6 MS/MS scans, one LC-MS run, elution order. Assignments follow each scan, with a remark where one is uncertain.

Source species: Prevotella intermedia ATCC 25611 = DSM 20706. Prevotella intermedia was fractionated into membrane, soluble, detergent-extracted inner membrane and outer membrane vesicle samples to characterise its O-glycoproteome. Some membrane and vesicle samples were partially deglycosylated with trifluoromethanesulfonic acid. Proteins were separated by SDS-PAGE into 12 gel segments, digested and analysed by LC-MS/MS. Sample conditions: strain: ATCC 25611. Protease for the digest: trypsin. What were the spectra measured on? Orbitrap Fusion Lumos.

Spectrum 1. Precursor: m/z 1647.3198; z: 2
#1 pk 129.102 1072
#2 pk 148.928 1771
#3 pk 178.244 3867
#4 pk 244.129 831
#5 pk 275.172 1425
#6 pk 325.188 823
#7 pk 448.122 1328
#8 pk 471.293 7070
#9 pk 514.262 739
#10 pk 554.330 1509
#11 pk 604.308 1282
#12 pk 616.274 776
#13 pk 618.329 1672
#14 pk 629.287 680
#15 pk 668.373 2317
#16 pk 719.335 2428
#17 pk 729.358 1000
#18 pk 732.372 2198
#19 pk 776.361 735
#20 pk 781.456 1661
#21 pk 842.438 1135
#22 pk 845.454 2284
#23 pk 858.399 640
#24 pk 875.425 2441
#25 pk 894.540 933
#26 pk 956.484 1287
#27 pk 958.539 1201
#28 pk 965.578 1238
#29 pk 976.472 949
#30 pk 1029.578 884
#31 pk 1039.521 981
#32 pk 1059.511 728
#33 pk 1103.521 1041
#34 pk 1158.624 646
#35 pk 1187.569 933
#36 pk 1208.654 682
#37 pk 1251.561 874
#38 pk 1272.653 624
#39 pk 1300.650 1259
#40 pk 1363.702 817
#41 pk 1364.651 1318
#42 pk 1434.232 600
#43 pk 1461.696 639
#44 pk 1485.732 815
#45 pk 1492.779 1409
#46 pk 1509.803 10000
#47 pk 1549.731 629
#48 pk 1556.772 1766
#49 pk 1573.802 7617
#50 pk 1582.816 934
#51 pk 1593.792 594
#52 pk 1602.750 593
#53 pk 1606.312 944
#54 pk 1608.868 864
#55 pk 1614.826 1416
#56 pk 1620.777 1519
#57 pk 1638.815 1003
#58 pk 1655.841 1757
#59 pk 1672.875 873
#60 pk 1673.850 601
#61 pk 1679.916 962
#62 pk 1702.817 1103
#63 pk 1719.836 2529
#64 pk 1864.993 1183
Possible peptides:
1. VFDKNDGITMQ(deam)IGQAVPGFNEALLNM(ox)PVGAK via the M+2 peak, probability 0.50
2. VFDKNDGITMQIGQ(deam)AVPGFNEALLNM(ox)PVGAK via the M+2 peak, probability 0.35
Species: Prevotella intermedia
Peaks accounted for (top candidate):
#1 pk 129.102 1072 "y1-H2O+"
#2 pk 148.928 1771 "none"
#3 pk 178.244 3867 "none"
#4 pk 244.129 831 "none"
#5 pk 275.172 1425 "y3+"
#6 pk 325.188 823 "internal-AVPG"
#7 pk 448.122 1328 "none"
#8 pk 471.293 7070 "y5+"
#9 pk 514.262 739 "none"
#10 pk 554.330 1509 "y6-CH4SO+"
#11 pk 604.308 1282 "b5+"
#12 pk 616.274 776 "internal-PGFNEA"
#13 pk 618.329 1672 "y6+"
#14 pk 629.287 680 "none"
#15 pk 668.373 2317 "y7-CH4SO+"
#16 pk 719.335 2428 "b6+"
#17 pk 729.358 1000 "none"
#18 pk 732.372 2198 "y7+"
#19 pk 776.361 735 "b7+"
#20 pk 781.456 1661 "y8-CH4SO+"
#21 pk 842.438 1135 "none"
#22 pk 845.454 2284 "y8+"
#23 pk 858.399 640 "none"
#24 pk 875.425 2441 "none"
#25 pk 894.540 933 "y9-CH4SO+"
#26 pk 956.484 1287 "y19-NH3++"
#27 pk 958.539 1201 "y9+"
#28 pk 965.578 1238 "y10-CH4SO+"
#29 pk 976.472 949 "none"
#30 pk 1029.578 884 "y10+"
#31 pk 1039.521 981 "none"
#32 pk 1059.511 728 "none"
#33 pk 1103.521 1041 "b10-H2O+"
#34 pk 1158.624 646 "y11+"
#35 pk 1187.569 933 "none"
#36 pk 1208.654 682 "none"
#37 pk 1251.561 874 "none"
#38 pk 1272.653 624 "y12+"
#39 pk 1300.650 1259 "none"
#40 pk 1363.702 817 "none"
#41 pk 1364.651 1318 "none"
#42 pk 1434.232 600 "none"
#43 pk 1461.696 639 "none"
#44 pk 1485.732 815 "none"
#45 pk 1492.779 1409 "none"
#46 pk 1509.803 10000 "y15-CH4SO+"
#47 pk 1549.731 629 "none"
#48 pk 1556.772 1766 "y15-NH3+"
#49 pk 1573.802 7617 "y15+"
#50 pk 1582.816 934 "none"
#51 pk 1593.792 594 "none"
#52 pk 1602.750 593 "b15-NH3+"
#53 pk 1606.312 944 "none"
#54 pk 1608.868 864 "y16-CH4SO+"
#55 pk 1614.826 1416 "none"
#56 pk 1620.777 1519 "none"
#57 pk 1638.815 1003 "none"
#58 pk 1655.841 1757 "y16-NH3+"
#59 pk 1672.875 873 "y16+"
#60 pk 1673.850 601 "none"
#61 pk 1679.916 962 "y17-CH4SO+"
#62 pk 1702.817 1103 "none"
#63 pk 1719.836 2529 "none"
#64 pk 1864.993 1183 "y19-CH4SO+"

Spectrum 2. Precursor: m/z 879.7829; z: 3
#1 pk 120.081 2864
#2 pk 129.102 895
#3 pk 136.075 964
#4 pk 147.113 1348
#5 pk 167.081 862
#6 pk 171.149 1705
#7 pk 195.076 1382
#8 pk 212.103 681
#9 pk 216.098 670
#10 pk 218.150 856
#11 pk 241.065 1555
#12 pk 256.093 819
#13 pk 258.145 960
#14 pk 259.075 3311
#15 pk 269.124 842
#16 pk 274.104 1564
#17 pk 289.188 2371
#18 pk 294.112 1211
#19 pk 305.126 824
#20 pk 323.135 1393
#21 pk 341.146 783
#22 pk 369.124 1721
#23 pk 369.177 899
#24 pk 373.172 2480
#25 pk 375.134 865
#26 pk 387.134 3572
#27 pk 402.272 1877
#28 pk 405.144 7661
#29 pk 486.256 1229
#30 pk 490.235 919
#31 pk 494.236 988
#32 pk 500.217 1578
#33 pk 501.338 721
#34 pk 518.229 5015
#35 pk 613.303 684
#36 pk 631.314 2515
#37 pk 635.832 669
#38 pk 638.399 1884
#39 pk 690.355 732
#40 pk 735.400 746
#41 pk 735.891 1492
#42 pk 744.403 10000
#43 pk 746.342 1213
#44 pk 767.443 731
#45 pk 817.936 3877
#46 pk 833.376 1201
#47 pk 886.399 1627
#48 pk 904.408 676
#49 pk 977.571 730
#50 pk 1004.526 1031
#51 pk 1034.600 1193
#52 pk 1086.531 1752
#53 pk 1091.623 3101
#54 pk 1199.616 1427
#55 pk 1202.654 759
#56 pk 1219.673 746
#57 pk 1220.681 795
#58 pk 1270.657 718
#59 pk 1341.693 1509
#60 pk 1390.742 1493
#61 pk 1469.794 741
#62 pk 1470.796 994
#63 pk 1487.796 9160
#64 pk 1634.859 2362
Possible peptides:
1. (ac)-M(ox)SQLLDSAVFPGNQGGPLEHVIAAK, probability 0.90
Elemental formula: C116H185N31O37S
Monoisotopic mass: 2636.3268 Da
Species: Prevotella intermedia
Peaks accounted for:
#1 pk 120.081 2864 "imm. F"
#2 pk 129.102 895 "y1-H2O+"
#3 pk 136.075 964 "none"
#4 pk 147.113 1348 "y1+"
#5 pk 167.081 862 "none"
#6 pk 171.149 1705 "none"
#7 pk 195.076 1382 "none"
#8 pk 212.103 681 "internal-GGP"
#9 pk 216.098 670 "internal-SQ"
#10 pk 218.150 856 "y2+"
#11 pk 241.065 1555 "none"
#12 pk 256.093 819 "internal-DSA-H2O"
#13 pk 258.145 960 "internal-SAV"
#14 pk 259.075 3311 "b2-H2O+"
#15 pk 269.124 842 "internal-PGN"
#16 pk 274.104 1564 "internal-DSA"
#17 pk 289.188 2371 "y3+"
#18 pk 294.112 1211 "none"
#19 pk 305.126 824 "none"
#20 pk 323.135 1393 "none"
#21 pk 341.146 783 "b3-CH4SO+"
#22 pk 369.124 1721 "none"
#23 pk 369.177 899 "none"
#24 pk 373.172 2480 "internal-DSAV"
#25 pk 375.134 865 "none"
#26 pk 387.134 3572 "b3-H2O+"
#27 pk 402.272 1877 "y4+"
#28 pk 405.144 7661 "b3+"
#29 pk 486.256 1229 "none"
#30 pk 490.235 919 "a4+"
#31 pk 494.236 988 "none"
#32 pk 500.217 1578 "b4-H2O+"
#33 pk 501.338 721 "y5+"
#34 pk 518.229 5015 "b4+"
#35 pk 613.303 684 "b5-H2O+"
#36 pk 631.314 2515 "b5+"
#37 pk 635.832 669 "none"
#38 pk 638.399 1884 "y6+"
#39 pk 690.355 732 "none"
#40 pk 735.400 746 "y15-H2O++"
#41 pk 735.891 1492 "y15-NH3++"
#42 pk 744.403 10000 "y15++"
#43 pk 746.342 1213 "b6+"
#44 pk 767.443 731 "y7+"
#45 pk 817.936 3877 "y16++"
#46 pk 833.376 1201 "b7+"
#47 pk 886.399 1627 "b8-H2O+"
#48 pk 904.408 676 "b8+"
#49 pk 977.571 730 "y9+"
#50 pk 1004.526 1031 "none"
#51 pk 1034.600 1193 "y10+"
#52 pk 1086.531 1752 "none"
#53 pk 1091.623 3101 "y11+"
#54 pk 1199.616 1427 "none"
#55 pk 1202.654 759 "y12-NH3+"
#56 pk 1219.673 746 "y12+"
#57 pk 1220.681 795 "y12+ M+1"
#58 pk 1270.657 718 "none"
#59 pk 1341.693 1509 "none"
#60 pk 1390.742 1493 "y14+"
#61 pk 1469.794 741 "y15-H2O+"
#62 pk 1470.796 994 "y15-H2O+ M+1"
#63 pk 1487.796 9160 "y15+"
#64 pk 1634.859 2362 "y16+"

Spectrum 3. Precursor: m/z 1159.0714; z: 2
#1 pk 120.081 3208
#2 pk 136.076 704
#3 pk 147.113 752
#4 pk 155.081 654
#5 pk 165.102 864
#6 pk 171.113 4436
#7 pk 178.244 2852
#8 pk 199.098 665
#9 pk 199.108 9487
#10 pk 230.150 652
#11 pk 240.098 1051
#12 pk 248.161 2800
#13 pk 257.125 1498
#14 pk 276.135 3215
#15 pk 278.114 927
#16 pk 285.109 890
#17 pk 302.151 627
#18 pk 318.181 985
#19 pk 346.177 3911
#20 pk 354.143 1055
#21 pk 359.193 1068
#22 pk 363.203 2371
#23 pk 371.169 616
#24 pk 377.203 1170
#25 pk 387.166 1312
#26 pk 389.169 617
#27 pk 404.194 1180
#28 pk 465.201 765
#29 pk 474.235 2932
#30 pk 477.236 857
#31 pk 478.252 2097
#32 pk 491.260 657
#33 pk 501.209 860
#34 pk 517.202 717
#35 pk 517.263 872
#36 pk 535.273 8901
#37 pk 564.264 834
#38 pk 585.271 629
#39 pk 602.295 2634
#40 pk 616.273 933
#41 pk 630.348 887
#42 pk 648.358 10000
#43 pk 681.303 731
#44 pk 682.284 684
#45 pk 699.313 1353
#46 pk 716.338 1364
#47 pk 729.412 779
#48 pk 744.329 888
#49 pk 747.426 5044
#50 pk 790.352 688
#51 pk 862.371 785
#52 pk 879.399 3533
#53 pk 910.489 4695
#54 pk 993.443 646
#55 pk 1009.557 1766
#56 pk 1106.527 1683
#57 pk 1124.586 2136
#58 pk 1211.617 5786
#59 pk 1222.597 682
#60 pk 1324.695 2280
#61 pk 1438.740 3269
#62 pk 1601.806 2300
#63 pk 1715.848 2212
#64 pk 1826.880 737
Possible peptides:
1. (+26)-TAFQQNYNLSDVYVLGTETK, probability 0.70
Peaks accounted for:
#1 pk 120.081 3208 "imm. F"
#2 pk 136.076 704 "imm. Y"
#3 pk 147.113 752 "y1+"
#4 pk 155.081 654 "none"
#5 pk 165.102 864 "none"
#6 pk 171.113 4436 "a2+"
#7 pk 178.244 2852 "none"
#8 pk 199.098 665 "none"
#9 pk 199.108 9487 "b2+"
#10 pk 230.150 652 "y2-H2O+"
#11 pk 240.098 1051 "none"
#12 pk 248.161 2800 "y2+"
#13 pk 257.125 1498 "internal-QQ"
#14 pk 276.135 3215 "internal-FQ"
#15 pk 278.114 927 "internal-NY"
#16 pk 285.109 890 "none"
#17 pk 302.151 627 "none"
#18 pk 318.181 985 "a3+"
#19 pk 346.177 3911 "b3+"
#20 pk 354.143 1055 "none"
#21 pk 359.193 1068 "y3-H2O+"
#22 pk 363.203 2371 "none"
#23 pk 371.169 616 "internal-QQN"
#24 pk 377.203 1170 "y3+"
#25 pk 387.166 1312 "none"
#26 pk 389.169 617 "internal-GTET"
#27 pk 404.194 1180 "internal-FQQ"
#28 pk 465.201 765 "internal-SDVY"
#29 pk 474.235 2932 "b4+"
#30 pk 477.236 857 "internal-DVYV"
#31 pk 478.252 2097 "y4+"
#32 pk 491.260 657 "none"
#33 pk 501.209 860 "none"
#34 pk 517.202 717 "none"
#35 pk 517.263 872 "y5-H2O+"
#36 pk 535.273 8901 "y5+"
#37 pk 564.264 834 "none"
#38 pk 585.271 629 "b5-NH3+"
#39 pk 602.295 2634 "b5+"
#40 pk 616.273 933 "none"
#41 pk 630.348 887 "y6-H2O+"
#42 pk 648.358 10000 "y6+"
#43 pk 681.303 731 "none"
#44 pk 682.284 684 "none"
#45 pk 699.313 1353 "b6-NH3+"
#46 pk 716.338 1364 "b6+"
#47 pk 729.412 779 "y7-H2O+"
#48 pk 744.329 888 "none"
#49 pk 747.426 5044 "y7+"
#50 pk 790.352 688 "none"
#51 pk 862.371 785 "b7-NH3+"
#52 pk 879.399 3533 "b7+"
#53 pk 910.489 4695 "y8+"
#54 pk 993.443 646 "b8+"
#55 pk 1009.557 1766 "y9+"
#56 pk 1106.527 1683 "b9+"
#57 pk 1124.586 2136 "y10+"
#58 pk 1211.617 5786 "y11+"
#59 pk 1222.597 682 "none"
#60 pk 1324.695 2280 "y12+"
#61 pk 1438.740 3269 "y13+"
#62 pk 1601.806 2300 "y14+"
#63 pk 1715.848 2212 "y15+"
#64 pk 1826.880 737 "y16-NH3+"

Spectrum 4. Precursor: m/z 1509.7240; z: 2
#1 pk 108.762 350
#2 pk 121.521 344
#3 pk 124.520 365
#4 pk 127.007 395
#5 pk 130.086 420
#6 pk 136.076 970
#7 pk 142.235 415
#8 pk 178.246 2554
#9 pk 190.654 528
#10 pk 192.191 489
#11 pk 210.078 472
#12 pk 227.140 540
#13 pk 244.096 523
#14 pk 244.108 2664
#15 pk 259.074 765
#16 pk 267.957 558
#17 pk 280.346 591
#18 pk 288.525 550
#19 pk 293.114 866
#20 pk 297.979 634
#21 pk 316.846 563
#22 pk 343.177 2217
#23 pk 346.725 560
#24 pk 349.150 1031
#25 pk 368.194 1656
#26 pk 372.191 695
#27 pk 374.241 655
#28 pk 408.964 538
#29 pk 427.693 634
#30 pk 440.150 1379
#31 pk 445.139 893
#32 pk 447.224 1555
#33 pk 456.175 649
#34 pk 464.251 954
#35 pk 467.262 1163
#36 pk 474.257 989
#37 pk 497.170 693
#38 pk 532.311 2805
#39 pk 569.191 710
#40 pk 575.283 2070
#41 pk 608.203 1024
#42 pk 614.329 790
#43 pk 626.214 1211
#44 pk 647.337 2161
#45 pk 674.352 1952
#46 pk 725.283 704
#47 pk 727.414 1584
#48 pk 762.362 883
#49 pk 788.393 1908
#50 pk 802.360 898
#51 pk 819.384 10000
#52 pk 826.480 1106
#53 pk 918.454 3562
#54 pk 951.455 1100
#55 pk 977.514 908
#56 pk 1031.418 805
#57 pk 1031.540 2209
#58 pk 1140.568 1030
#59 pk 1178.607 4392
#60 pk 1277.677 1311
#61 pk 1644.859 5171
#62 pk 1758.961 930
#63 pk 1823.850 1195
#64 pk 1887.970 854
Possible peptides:
1. GWVYEM(ox)EGYELPAAQVFLVGDDGTNLK via the M+1 peak, probability 0.90
Elemental formula: C137H201N31O44S
Monoisotopic mass: 3016.4164 Da
Peaks accounted for:
#1 pk 108.762 350 "none"
#2 pk 121.521 344 "none"
#3 pk 124.520 365 "none"
#4 pk 127.007 395 "none"
#5 pk 130.086 420 "y1-NH3+"
#6 pk 136.076 970 "imm. Y"
#7 pk 142.235 415 "none"
#8 pk 178.246 2554 "none"
#9 pk 190.654 528 "none"
#10 pk 192.191 489 "none"
#11 pk 210.078 472 "none"
#12 pk 227.140 540 "none"
#13 pk 244.096 523 "none"
#14 pk 244.108 2664 "b2+"
#15 pk 259.074 765 "none"
#16 pk 267.957 558 "none"
#17 pk 280.346 591 "none"
#18 pk 288.525 550 "none"
#19 pk 293.114 866 "internal-YE"
#20 pk 297.979 634 "none"
#21 pk 316.846 563 "none"
#22 pk 343.177 2217 "b3+"
#23 pk 346.725 560 "none"
#24 pk 349.150 1031 "none"
#25 pk 368.194 1656 "internal-PAAQ"
#26 pk 372.191 695 "none"
#27 pk 374.241 655 "y3+"
#28 pk 408.964 538 "none"
#29 pk 427.693 634 "none"
#30 pk 440.150 1379 "internal-YEM(ox)"
#31 pk 445.139 893 "none"
#32 pk 447.224 1555 "none"
#33 pk 456.175 649 "none"
#34 pk 464.251 954 "none"
#35 pk 467.262 1163 "internal-PAAQV"
#36 pk 474.257 989 "none"
#37 pk 497.170 693 "internal-M(ox)EGY"
#38 pk 532.311 2805 "y5+"
#39 pk 569.191 710 "internal-YEM(ox)E"
#40 pk 575.283 2070 "none"
#41 pk 608.203 1024 "none"
#42 pk 614.329 790 "internal-PAAQVF"
#43 pk 626.214 1211 "none"
#44 pk 647.337 2161 "y6+"
#45 pk 674.352 1952 "none"
#46 pk 725.283 704 "none"
#47 pk 727.414 1584 "none"
#48 pk 762.362 883 "y7+"
#49 pk 788.393 1908 "none"
#50 pk 802.360 898 "y8-NH3+"
#51 pk 819.384 10000 "y8+"
#52 pk 826.480 1106 "none"
#53 pk 918.454 3562 "y9+"
#54 pk 951.455 1100 "none"
#55 pk 977.514 908 "none"
#56 pk 1031.418 805 "none"
#57 pk 1031.540 2209 "y10+"
#58 pk 1140.568 1030 "none"
#59 pk 1178.607 4392 "y11+"
#60 pk 1277.677 1311 "y12+"
#61 pk 1644.859 5171 "y16+"
#62 pk 1758.961 930 "none"
#63 pk 1823.850 1195 "none"
#64 pk 1887.970 854 "none"

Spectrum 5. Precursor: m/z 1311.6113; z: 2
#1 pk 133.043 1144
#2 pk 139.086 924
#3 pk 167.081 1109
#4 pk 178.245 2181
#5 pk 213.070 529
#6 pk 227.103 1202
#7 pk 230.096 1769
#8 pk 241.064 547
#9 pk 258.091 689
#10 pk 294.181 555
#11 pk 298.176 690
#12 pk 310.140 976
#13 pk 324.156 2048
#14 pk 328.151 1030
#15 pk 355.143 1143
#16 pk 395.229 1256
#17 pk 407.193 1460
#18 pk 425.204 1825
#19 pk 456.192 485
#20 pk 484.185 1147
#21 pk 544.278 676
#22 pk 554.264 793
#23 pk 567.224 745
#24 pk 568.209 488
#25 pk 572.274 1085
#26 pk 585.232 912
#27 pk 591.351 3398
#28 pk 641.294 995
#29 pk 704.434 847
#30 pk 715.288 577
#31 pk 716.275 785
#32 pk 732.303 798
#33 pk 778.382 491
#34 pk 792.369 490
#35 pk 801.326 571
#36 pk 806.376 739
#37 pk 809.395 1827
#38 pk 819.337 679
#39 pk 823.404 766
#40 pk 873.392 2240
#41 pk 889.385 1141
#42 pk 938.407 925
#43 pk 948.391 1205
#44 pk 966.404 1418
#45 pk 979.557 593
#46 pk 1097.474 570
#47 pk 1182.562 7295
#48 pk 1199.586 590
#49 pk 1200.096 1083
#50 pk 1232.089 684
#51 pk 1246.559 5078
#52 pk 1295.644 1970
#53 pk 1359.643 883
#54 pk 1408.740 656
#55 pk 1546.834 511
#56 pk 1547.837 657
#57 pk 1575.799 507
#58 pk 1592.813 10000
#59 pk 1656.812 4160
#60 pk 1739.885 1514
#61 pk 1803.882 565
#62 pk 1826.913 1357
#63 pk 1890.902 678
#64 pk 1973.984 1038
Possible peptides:
1. C(cam)PPETFSFPSLLPM(diox)IPGM(ox)YAYR, probability 0.65
2. C(cam)PPETFSFPSLLPM(diox)IP(ox)GMYAYR, probability 0.20
The fragments leave the site open.
Peaks accounted for (top candidate):
#1 pk 133.043 1144 "a1+"
#2 pk 139.086 924 "none"
#3 pk 167.081 1109 "none"
#4 pk 178.245 2181 "none"
#5 pk 213.070 529 "none"
#6 pk 227.103 1202 "none"
#7 pk 230.096 1769 "a2+"
#8 pk 241.064 547 "none"
#9 pk 258.091 689 "b2+"
#10 pk 294.181 555 "none"
#11 pk 298.176 690 "internal-PSL"
#12 pk 310.140 976 "internal-PET-H2O"
#13 pk 324.156 2048 "internal-PPE"
#14 pk 328.151 1030 "internal-PET"
#15 pk 355.143 1143 "b3+"
#16 pk 395.229 1256 "none"
#17 pk 407.193 1460 "none"
#18 pk 425.204 1825 "internal-PPET"
#19 pk 456.192 485 "a4+"
#20 pk 484.185 1147 "b4+"
#21 pk 544.278 676 "none"
#22 pk 554.264 793 "none"
#23 pk 567.224 745 "b5-H2O+"
#24 pk 568.209 488 "none"
#25 pk 572.274 1085 "internal-PPETF"
#26 pk 585.232 912 "b5+"
#27 pk 591.351 3398 "none"
#28 pk 641.294 995 "none"
#29 pk 704.434 847 "none"
#30 pk 715.288 577 "none"
#31 pk 716.275 785 "none"
#32 pk 732.303 798 "b6+"
#33 pk 778.382 491 "none"
#34 pk 792.369 490 "none"
#35 pk 801.326 571 "b7-H2O+"
#36 pk 806.376 739 "none"
#37 pk 809.395 1827 "y7-CH4SO+"
#38 pk 819.337 679 "b7+"
#39 pk 823.404 766 "none"
#40 pk 873.392 2240 "y7+"
#41 pk 889.385 1141 "none"
#42 pk 938.407 925 "a8+"
#43 pk 948.391 1205 "b8-H2O+"
#44 pk 966.404 1418 "b8+"
#45 pk 979.557 593 "none"
#46 pk 1097.474 570 "none"
#47 pk 1182.562 7295 "y10-CH4SO+"
#48 pk 1199.586 590 "none"
#49 pk 1200.096 1083 "none"
#50 pk 1232.089 684 "none"
#51 pk 1246.559 5078 "y10+"
#52 pk 1295.644 1970 "y11-CH4SO+"
#53 pk 1359.643 883 "y11+"
#54 pk 1408.740 656 "none"
#55 pk 1546.834 511 "none"
#56 pk 1547.837 657 "none"
#57 pk 1575.799 507 "none"
#58 pk 1592.813 10000 "y14-CH4SO+"
#59 pk 1656.812 4160 "y14+"
#60 pk 1739.885 1514 "y15-CH4SO+"
#61 pk 1803.882 565 "y15+"
#62 pk 1826.913 1357 "y16-CH4SO+"
#63 pk 1890.902 678 "y16+"
#64 pk 1973.984 1038 "y17-CH4SO+"

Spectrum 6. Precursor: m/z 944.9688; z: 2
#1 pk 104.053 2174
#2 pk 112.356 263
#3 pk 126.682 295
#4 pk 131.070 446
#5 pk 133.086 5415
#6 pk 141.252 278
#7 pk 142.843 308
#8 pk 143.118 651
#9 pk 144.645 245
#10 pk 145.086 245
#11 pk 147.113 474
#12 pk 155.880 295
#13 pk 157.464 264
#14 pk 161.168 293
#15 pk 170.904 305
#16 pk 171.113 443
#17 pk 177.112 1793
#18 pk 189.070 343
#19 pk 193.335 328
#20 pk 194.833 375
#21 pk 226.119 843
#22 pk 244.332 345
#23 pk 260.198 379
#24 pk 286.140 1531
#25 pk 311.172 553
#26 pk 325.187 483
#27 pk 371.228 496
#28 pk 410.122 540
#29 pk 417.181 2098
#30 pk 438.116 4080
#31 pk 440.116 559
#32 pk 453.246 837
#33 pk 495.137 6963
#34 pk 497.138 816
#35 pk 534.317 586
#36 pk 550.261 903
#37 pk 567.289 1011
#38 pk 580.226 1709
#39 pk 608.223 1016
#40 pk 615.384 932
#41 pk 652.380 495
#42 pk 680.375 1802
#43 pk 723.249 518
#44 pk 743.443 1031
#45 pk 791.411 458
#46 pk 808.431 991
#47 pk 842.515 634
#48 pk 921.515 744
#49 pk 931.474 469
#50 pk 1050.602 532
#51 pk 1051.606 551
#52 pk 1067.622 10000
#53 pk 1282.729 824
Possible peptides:
1. C(pyrocam)YMGIDVPGAVQNIQLK, probability 0.70
Peaks accounted for:
#1 pk 104.053 2174 "imm. M"
#2 pk 112.356 263 "none"
#3 pk 126.682 295 "none"
#4 pk 131.070 446 "none"
#5 pk 133.086 5415 "none"
#6 pk 141.252 278 "none"
#7 pk 142.843 308 "none"
#8 pk 143.118 651 "internal-GI-CO"
#9 pk 144.645 245 "none"
#10 pk 145.086 245 "none"
#11 pk 147.113 474 "y1+"
#12 pk 155.880 295 "none"
#13 pk 157.464 264 "none"
#14 pk 161.168 293 "none"
#15 pk 170.904 305 "none"
#16 pk 171.113 443 "internal-GI"
#17 pk 177.112 1793 "none"
#18 pk 189.070 343 "internal-MG"
#19 pk 193.335 328 "none"
#20 pk 194.833 375 "none"
#21 pk 226.119 843 "internal-PGA"
#22 pk 244.332 345 "none"
#23 pk 260.198 379 "y2+"
#24 pk 286.140 1531 "internal-GID"
#25 pk 311.172 553 "none"
#26 pk 325.187 483 "internal-VPGA"
#27 pk 371.228 496 "y3-NH3+"
#28 pk 410.122 540 "a3+"
#29 pk 417.181 2098 "internal-MGID"
#30 pk 438.116 4080 "b3+"
#31 pk 440.116 559 "none"
#32 pk 453.246 837 "internal-PGAVQ"
#33 pk 495.137 6963 "b4+"
#34 pk 497.138 816 "none"
#35 pk 534.317 586 "y10++"
#36 pk 550.261 903 "none"
#37 pk 567.289 1011 "internal-PGAVQN"
#38 pk 580.226 1709 "a5+"
#39 pk 608.223 1016 "b5+"
#40 pk 615.384 932 "y5+"
#41 pk 652.380 495 "none"
#42 pk 680.375 1802 "none"
#43 pk 723.249 518 "b6+"
#44 pk 743.443 1031 "y6+"
#45 pk 791.411 458 "none"
#46 pk 808.431 991 "none"
#47 pk 842.515 634 "y7+"
#48 pk 921.515 744 "none"
#49 pk 931.474 469 "none"
#50 pk 1050.602 532 "y10-NH3+"
#51 pk 1051.606 551 "y10-NH3+ M+1"
#52 pk 1067.622 10000 "y10+"
#53 pk 1282.729 824 "none"